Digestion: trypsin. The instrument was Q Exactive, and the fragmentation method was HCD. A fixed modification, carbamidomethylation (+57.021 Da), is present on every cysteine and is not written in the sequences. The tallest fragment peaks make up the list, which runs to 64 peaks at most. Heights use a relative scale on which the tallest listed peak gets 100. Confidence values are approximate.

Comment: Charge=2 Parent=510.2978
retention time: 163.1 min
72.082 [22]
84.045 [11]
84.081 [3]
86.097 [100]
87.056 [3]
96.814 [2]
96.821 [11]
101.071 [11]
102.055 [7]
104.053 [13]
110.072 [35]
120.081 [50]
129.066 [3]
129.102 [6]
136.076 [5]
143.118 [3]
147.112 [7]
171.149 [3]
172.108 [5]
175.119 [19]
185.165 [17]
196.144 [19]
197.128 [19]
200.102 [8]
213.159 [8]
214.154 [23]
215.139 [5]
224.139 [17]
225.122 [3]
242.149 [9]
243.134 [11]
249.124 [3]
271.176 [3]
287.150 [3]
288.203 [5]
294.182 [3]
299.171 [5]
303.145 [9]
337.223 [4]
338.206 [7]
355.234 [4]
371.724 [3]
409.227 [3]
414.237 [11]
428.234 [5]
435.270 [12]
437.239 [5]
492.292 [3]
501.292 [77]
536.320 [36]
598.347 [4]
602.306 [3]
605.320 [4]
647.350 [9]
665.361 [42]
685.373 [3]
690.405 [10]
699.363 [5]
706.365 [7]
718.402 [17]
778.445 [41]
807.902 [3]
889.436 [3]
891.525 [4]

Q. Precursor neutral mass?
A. The m/z less the proton mass (1.00728), all multiplied by 2, is 1018.581 Da.

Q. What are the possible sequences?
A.
#1 QLLETFLR, very strong

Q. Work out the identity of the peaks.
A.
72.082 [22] n/a
84.045 [11] E-H2O immonium
84.081 [3] n/a
86.097 [100] L/I immonium
87.056 [3] n/a
96.814 [2] n/a
96.821 [11] n/a
101.071 [11] a1
102.055 [7] E immonium
104.053 [13] n/a
110.072 [35] n/a
120.081 [50] F immonium
129.066 [3] n/a
129.102 [6] n/a
136.076 [5] n/a
143.118 [3] n/a
147.112 [7] n/a
171.149 [3] n/a
172.108 [5] n/a
175.119 [19] y1
185.165 [17] n/a
196.144 [19] n/a
197.128 [19] n/a
200.102 [8] n/a
213.159 [8] n/a
214.154 [23] a2
215.139 [5] internal LE-CO
224.139 [17] b2-H2O
225.122 [3] b2-NH3
242.149 [9] b2
243.134 [11] internal LE
249.124 [3] internal TF
271.176 [3] y2-NH3
287.150 [3] n/a
288.203 [5] y2
294.182 [3] n/a
299.171 [5] n/a
303.145 [9] n/a
337.223 [4] b3-H2O
338.206 [7] b3-NH3
355.234 [4] b3
371.724 [3] n/a
409.227 [3] n/a
414.237 [11] n/a
428.234 [5] n/a
435.270 [12] y3
437.239 [5] n/a
492.292 [3] n/a
501.292 [77] p-H2O++
536.320 [36] y4
598.347 [4] n/a
602.306 [3] n/a
605.320 [4] n/a
647.350 [9] y5-H2O
665.361 [42] y5
685.373 [3] n/a
690.405 [10] n/a
699.363 [5] n/a
706.365 [7] n/a
718.402 [17] n/a
778.445 [41] y6
807.902 [3] n/a
889.436 [3] n/a
891.525 [4] y7